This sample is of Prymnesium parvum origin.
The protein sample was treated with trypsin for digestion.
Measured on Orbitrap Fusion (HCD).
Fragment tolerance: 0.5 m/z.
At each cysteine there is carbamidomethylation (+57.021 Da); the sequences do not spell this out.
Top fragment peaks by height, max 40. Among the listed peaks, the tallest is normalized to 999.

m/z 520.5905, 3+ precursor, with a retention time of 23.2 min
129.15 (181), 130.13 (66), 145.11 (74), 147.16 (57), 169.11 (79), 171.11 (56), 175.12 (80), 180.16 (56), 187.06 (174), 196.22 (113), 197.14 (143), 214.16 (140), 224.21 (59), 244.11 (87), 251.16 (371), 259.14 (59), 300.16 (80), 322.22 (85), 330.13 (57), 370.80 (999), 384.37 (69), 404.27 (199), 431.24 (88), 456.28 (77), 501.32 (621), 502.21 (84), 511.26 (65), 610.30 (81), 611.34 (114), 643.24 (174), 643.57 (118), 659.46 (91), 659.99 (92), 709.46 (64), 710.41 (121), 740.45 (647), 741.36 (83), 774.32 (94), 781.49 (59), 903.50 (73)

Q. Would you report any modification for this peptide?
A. None to report.

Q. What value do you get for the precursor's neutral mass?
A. Using (m/z − 1.00728) × 3, the mass is 1558.750 Da.

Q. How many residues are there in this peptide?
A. 15 residues long.

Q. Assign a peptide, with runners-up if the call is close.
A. QLTADKEDGTPGATR
Confidence: 99%

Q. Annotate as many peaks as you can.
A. y5 501.32 | y5^2 251.16 | y4 404.27 | b13^2 643.24 | a2 214.16 | y8 774.32 | y13^2 659.99 | y7 659.46 | y5+i 502.21 | y1 175.12 | y9 903.50 | b5-H2O 511.26 | b2-H2O 224.21 | y2-NH3 259.14

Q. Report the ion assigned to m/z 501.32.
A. Ion: y5. m/z: 501.32. Corresponds to the last 5 residues (PGATR), charge 1+.

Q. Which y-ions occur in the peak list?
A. y1, y4, y5, y7, y8, y9 and y13.